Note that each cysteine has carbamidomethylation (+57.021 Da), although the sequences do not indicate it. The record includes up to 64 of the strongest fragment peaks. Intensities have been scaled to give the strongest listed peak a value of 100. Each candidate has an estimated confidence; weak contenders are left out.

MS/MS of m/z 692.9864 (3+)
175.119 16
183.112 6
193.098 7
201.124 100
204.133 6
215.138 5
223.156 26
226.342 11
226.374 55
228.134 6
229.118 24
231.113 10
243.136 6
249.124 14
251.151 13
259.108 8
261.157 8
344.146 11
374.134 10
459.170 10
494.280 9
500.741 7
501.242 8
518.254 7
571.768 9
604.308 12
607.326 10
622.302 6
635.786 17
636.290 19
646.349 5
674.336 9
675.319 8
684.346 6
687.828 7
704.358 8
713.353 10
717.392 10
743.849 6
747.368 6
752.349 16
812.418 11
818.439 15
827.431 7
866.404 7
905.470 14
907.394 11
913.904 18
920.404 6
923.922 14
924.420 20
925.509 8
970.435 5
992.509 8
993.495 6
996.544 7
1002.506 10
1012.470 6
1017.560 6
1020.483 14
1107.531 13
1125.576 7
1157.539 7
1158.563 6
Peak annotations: 175.119 = y1 | 747.368 = y6 | 907.394 = y7 | 1020.483 = y8 | 1157.539 = y9 | 913.904 = y14^2 | 970.435 = y15^2 | 251.151 = b2 | 920.404 = b7 | 223.156 = a2
Suggested sequence: HIFMNNYHLCNEISER 90%
Modifications: only the fixed ones
Elemental formula: C89H133N27O27S2
Theoretical neutral mass: 2075.9306 Da
Cleavages seen: 7 of 15
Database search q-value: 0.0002
From protein: Inositol 1,4,5-trisphosphate-gated calcium channel ITPR2 (ITPR2, Q14571)
Residues: 1276-1291
Neutral mass: 2075.937 Da
Likely interfering peptide: DLDDIEDENEQLKQENK/3 at m/z 692.32, with 229.118 = b2 | 261.157 = y2 | 344.146 = b3 | 459.170 = b4 | 518.254 = y4 | 646.349 = y5

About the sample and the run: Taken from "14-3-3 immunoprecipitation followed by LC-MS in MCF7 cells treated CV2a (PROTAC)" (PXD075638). Taxonomy: Homo sapiens. Experimental condition: strain: MCF7; material: cells; extract: pan-14-3-3 immunoprecipitation. The protein sample was treated with trypsin for digestion. Instrument and fragmentation method: Orbitrap Exploris 480, HCD.